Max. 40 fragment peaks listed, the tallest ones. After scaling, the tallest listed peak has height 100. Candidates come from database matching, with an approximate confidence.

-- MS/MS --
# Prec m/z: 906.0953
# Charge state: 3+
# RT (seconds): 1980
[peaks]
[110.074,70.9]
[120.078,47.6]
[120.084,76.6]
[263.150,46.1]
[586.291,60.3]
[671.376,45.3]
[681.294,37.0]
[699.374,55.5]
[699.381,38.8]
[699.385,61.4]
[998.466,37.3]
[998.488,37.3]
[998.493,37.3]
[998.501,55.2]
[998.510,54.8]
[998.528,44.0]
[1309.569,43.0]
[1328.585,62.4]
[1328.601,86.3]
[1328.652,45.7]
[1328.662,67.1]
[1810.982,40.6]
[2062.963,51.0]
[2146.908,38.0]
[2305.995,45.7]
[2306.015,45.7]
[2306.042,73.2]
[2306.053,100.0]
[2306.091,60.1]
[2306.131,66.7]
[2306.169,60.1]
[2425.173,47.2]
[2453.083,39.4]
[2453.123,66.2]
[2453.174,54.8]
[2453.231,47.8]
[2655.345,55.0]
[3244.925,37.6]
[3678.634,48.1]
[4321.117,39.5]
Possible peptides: {"SLDRNLPSDSQDLGQHGLEEDFML": 0.90}
Modified residues: none; Molecular formula: C114H178N32O43S; Calculated monoisotopic mass: 2715.2446 Da; Mass error: +7.2 ppm; Intensity explained: 21%; Precursor neutral mass: 2715.264 Da; Order taken from the database: S1-N5, P7-D9, S10-D12, L13-E19, E20-L24
Peak annotations:
| m/z | ion |
|---|---|
| 110.074 | immonium H |
| 120.078 | immonium F |
| 586.291 | b5 |
| 671.376 | a6 |
| 699.381 | b6 |
| 998.488 | b9 |
| 1328.601 | b12 |
| 2062.963 | b19 |

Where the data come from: Sample organism: Homo sapiens. Conditions of this sample: run type: fraction series; strain: IHW09063; material: HLA-homozygous B lymphoblastoid cells; medium: RPMI with 15% fetal bovine serum and sodium pyruvate; extract: HLA-DQ-bound peptides (SPVL3 antibody affinity eluate); fraction: RP-HPLC fraction 25. Protease treatment was omitted before the peptides were measured. What were the spectra measured on? TripleTOF 5600.